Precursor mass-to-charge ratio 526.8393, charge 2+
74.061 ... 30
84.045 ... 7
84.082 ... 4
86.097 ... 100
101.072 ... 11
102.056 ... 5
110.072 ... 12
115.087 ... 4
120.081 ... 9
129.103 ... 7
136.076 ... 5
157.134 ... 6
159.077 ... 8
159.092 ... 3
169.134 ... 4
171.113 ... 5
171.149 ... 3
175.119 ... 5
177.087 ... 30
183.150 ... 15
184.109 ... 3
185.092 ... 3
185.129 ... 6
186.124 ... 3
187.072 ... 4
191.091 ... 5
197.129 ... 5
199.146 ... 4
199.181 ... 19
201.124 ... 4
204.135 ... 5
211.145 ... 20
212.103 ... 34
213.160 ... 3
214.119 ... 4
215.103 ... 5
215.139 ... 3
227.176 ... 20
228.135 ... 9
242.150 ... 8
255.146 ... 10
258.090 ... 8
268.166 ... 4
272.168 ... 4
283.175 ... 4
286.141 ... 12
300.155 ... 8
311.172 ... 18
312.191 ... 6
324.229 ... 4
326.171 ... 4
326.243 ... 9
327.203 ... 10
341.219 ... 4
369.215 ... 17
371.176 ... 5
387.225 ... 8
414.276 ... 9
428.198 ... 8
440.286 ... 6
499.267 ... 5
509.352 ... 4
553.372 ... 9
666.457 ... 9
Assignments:
m/z 177.087: y2
m/z 387.225: y4
m/z 227.176: b2
m/z 326.243: b3
m/z 553.372: b5
m/z 666.457: b6
m/z 159.077: y2-H2O
m/z 369.215: y4-H2O
m/z 199.181: a2
m/z 312.191: int(PLT)
m/z 324.229: int(LPL)
m/z 327.203: int(VVQ)
m/z 341.219: int(VQL)
m/z 440.286: int(LVVQ)
m/z 74.061: imm. T
m/z 84.045: imm. Q-NH3
m/z 86.097: imm. L/I
m/z 101.072: imm. Q
Suggested sequence: LLVVQLPLTG
Estimated confidence: almost certain, 99%
Competing matches: none
Mods: none
Monoisotopic mass: 1051.6641 Da
Backbone bonds with an ion: 5 of 9
From protein: Diadenosine tetraphosphatase (SRIMR7_19365, A0ABY3Z436)
Order not fixed by the main ion series: V4-Q5, P7-L8, T9-G10

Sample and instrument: This one is from Streptomyces rimosus subsp. rimosus. Sample conditions: material: cells. The peptides result from digestion with trypsin. Tandem mass spectra were obtained on Q Exactive HF. Fragment m/z values are singly charged equivalents where a charge could be assigned, and as recorded otherwise.